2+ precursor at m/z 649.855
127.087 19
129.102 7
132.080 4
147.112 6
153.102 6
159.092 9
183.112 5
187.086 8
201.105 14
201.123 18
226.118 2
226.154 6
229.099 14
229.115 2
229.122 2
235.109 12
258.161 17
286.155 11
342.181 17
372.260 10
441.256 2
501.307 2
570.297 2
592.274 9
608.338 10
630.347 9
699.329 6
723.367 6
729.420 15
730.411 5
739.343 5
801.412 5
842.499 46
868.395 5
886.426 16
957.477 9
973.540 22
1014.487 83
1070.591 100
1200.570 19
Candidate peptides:
1) EVPMLVEEPKK: firm, 99%
Formula: C58H99N13O18S
Calculated monoisotopic mass: 1297.6952 Da
Intensity explained: 49%
Backbone bonds with an ion: 8 of 10
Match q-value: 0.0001
Source protein: Uncharacterized protein LOC113501910 isoform X1 (LOC113501910, A0A7E5WED3)
Assigned peaks: 1070.59 y9; 842.50 y7; 973.54 y8; 201.12 a2; 729.42 y6; 201.11 internal PM-CO; 229.10 internal PM; 372.26 y3; 630.35 y5; 129.10 y1-H2O; 147.11 y1; 226.15 internal PK; 441.26 internal VPML; 570.30 b5; 501.31 y4; 229.12 b2

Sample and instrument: Organisms in this study: Spodoptera frugiperda and Trichoplusia ni. Proteins were digested with trypsin. Processing: isotope clusters collapsed and converted to charge 1; other peaks left as measured.